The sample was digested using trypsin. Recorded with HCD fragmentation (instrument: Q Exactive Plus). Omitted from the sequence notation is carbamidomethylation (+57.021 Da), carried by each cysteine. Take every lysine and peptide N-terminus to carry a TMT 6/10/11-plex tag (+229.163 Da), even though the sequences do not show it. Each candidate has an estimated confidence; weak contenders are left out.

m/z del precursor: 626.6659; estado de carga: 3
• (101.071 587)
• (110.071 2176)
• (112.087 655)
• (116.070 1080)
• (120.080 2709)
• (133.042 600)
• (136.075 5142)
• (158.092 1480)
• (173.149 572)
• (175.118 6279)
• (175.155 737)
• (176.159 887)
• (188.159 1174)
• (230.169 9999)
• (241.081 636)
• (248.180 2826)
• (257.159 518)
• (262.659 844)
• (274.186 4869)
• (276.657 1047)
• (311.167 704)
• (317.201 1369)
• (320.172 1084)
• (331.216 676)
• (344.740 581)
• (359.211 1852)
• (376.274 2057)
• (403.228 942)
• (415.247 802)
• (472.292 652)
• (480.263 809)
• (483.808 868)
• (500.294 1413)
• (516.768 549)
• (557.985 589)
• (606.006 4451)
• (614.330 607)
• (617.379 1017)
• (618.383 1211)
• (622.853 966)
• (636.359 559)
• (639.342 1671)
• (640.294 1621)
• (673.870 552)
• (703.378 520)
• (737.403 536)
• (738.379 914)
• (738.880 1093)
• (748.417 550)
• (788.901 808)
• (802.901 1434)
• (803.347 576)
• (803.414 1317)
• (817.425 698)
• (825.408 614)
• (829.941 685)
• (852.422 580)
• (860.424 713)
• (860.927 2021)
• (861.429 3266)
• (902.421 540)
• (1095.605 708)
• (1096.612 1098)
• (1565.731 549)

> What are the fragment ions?
175.118 y1 +R
274.186 y2 +V
403.228 y3 +E
317.201 b1 +S
480.263 b2 +Y
640.294 b3 +C
902.421 b5 +YV
738.379 b8 2+ +SKE
802.901 b9 2+ +E
158.092 y1-NH3
257.159 y2-NH3
703.378 internal SKEE
112.087 immonium R-NH3
133.042 immonium C(cam)
136.075 immonium Y
230.169 tag ion
738.880 b8 2+ isotope

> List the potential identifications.
SYCYVSKEEVR, 0.99

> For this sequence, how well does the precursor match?
The calculated value is m/z 626.6659, and the resulting error is 0.0 ppm.

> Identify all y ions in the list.
y1, y2 and y3.

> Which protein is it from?
Isopentenyl-diphosphate Delta-isomerase 1 (Idi1, P58044), residues 170 to 180.